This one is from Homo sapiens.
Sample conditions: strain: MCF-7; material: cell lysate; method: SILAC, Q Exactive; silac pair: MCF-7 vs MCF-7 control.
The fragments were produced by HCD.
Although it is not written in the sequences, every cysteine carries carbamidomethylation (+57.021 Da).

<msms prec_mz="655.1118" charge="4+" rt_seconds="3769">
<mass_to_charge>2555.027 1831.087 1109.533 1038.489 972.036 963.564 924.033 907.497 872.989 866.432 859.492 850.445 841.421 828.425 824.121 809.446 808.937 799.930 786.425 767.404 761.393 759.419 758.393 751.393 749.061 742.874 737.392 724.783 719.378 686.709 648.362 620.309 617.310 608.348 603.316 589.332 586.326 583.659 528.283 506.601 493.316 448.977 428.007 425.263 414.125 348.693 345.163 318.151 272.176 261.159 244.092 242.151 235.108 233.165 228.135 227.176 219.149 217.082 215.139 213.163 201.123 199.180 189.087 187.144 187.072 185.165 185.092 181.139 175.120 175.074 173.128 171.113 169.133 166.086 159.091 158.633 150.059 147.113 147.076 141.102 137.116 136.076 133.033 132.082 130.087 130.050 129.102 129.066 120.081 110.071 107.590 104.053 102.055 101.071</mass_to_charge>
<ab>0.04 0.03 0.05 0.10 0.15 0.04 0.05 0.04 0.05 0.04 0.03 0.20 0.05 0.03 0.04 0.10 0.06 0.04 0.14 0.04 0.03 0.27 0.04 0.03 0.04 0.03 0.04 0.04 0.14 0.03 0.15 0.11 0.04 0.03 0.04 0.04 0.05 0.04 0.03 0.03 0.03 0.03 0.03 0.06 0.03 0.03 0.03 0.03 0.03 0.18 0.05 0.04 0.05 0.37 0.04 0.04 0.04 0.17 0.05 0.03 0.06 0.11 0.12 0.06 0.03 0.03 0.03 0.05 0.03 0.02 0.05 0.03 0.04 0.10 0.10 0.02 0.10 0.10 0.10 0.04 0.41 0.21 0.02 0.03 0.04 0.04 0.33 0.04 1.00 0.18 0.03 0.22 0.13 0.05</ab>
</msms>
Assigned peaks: 101.071 = immonium Q, 110.071 = immonium H, 120.081 = immonium F, 159.091 = immonium W, 175.120 = y1, 233.165 = a2, 261.159 = b2, 425.263 = y3, 506.601 = y13^3, 528.283 = LLWD internal, 648.362 = y17^3, 686.709 = y18^3, 759.419 = y13^2, 786.425 = y20^3, 799.930 = y14-H2O^2, 808.937 = y14^2, 824.121 = y21^3, 872.989 = y15^2, 972.036 = y17^2
Matches:
1. FLLWDPTKVPPRLQAVTDDHIR, 90%
Molecular formula: C121H189N33O32
Calculated mass: 2616.4176 Da
Precursor error: +0.2 ppm
Bonds covered: 9 of 21
Protein match: Flavin reductase (NADPH) (BLVRB, P30043)
Residues: 113-134
Order not fixed by the main ion series: L3-W4, P6-T7, P10-D19, H20-I21